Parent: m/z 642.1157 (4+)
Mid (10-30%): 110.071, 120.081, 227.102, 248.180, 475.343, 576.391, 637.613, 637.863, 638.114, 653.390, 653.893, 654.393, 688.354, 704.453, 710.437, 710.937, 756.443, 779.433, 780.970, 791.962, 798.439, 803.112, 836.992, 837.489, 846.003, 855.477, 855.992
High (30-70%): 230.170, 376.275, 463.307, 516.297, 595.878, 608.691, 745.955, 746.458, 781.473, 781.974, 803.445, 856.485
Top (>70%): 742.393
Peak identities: none made
Top hit: none found
Precursor neutral mass: 2564.434 Da

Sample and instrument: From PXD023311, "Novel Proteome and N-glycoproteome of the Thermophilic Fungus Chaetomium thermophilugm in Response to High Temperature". The specimen is from Thermochaetoides thermophila. Experimental condition: strain: CGMCC 3.17990; material: mycelium; medium: CCM medium; time: 3 days growth; temperature: 30, 50 and 55 °C mixed in one TMT set; fraction: 2. The peptides result from digestion with trypsin. Instrument used: Q Exactive Plus. Fragmentation used: HCD.